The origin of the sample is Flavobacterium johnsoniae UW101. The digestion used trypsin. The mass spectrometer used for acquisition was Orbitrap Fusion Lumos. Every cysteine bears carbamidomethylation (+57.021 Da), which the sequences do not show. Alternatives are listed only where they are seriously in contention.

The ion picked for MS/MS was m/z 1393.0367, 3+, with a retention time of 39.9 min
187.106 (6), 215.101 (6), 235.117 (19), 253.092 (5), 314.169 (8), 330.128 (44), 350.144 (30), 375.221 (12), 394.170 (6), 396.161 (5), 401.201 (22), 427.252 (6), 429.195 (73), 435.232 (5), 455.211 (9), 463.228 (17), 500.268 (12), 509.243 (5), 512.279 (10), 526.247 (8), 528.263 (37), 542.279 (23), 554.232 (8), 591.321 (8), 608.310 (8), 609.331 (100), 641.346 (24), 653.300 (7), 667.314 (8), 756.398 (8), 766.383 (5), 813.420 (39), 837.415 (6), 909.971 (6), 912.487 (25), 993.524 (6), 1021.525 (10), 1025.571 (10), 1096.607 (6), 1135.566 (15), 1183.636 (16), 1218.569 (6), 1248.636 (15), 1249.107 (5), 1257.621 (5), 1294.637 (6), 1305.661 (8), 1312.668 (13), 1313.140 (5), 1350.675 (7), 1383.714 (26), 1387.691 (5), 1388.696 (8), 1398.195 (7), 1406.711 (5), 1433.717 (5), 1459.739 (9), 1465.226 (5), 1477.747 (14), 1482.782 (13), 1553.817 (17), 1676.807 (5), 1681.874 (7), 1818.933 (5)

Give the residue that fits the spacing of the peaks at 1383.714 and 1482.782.
With a residue mass of 99.068, valine (V) matches the gap of 99.068.

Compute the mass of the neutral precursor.
From (m/z − 1.00728) × 3 we get 4176.088 Da.

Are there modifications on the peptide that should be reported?
No.

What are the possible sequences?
{"VDDVVIVSGHNLGTAPIEDAINEHQAVAESAIVGFPHDIK": "99%"}

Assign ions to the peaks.
a2	187.106
b2	215.101
internal PH	235.117
internal HD	253.092
internal DVV	314.169
b3	330.128
internal PHD	350.144
y3	375.221
internal SGHN	396.161
a4	401.201
internal DVVI	427.252
b4	429.195
internal PIED	455.211
internal PHDI	463.228
a5	500.268
y4	512.279
internal PIEDA	526.247
b5	528.263
y5-H2O	591.321
y5	609.331
b6	641.346
y6	756.398
y7	813.420
y17²⁺	909.971
y8	912.487
a10	993.524
b10	1021.525
y9	1025.571
y10	1096.607
b11	1135.566
y11	1183.636
b13	1305.661
y12	1312.668
y25²⁺	1350.675
y13	1383.714
b14-H2O	1388.696
b14	1406.711
b15-H2O	1459.739
y28²⁺	1465.226
b15	1477.747
y14	1482.782
y15	1553.817
y16	1681.874
y17	1818.933

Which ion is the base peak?
The peak at m/z 609.331 is assigned to y5, which represents the last 5 residues (PHDIK), charge 1+.

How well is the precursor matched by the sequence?
A theoretical m/z of 1393.0449 puts the error at -5.9 ppm.